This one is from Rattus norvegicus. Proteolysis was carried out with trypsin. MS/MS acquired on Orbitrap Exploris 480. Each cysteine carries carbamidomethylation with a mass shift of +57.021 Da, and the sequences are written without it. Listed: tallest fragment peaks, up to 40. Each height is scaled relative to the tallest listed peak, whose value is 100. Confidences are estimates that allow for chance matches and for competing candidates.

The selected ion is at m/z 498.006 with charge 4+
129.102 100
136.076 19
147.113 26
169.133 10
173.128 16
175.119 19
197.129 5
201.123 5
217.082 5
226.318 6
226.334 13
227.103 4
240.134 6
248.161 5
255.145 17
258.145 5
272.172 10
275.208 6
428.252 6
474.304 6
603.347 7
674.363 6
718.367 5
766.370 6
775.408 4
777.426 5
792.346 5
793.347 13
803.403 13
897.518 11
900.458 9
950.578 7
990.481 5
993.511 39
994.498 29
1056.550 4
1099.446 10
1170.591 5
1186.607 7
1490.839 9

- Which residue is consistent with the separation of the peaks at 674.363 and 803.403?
  The spacing comes out at 129.040. That corresponds to glutamate (E), residue mass 129.043.

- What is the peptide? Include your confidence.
  RKPEYEPVGNTDEAQKK
How sure: confident, 99%
Other contenders: none found

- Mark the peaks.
  129.102 y1-18, 136.076 Imm-Y, 147.113 y1, 275.208 y2, 474.304 y4, 603.347 y5, 674.363 b5, 718.367 y6, 775.408 a6, 803.403 b6, 900.458 b7, 990.481 y9, 1056.550 b9, 1170.591 b10, 1186.607 y11

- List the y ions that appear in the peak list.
  y1, y2, y4, y5, y6, y9 and y11.

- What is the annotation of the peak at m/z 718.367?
  Peak at m/z 718.367, assigned y6: the last 6 residues (DEAQKK), charge 1+.

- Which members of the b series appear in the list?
  b5, b6, b7, b9 and b10.

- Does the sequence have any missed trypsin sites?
  2 missed, following R1 and K16.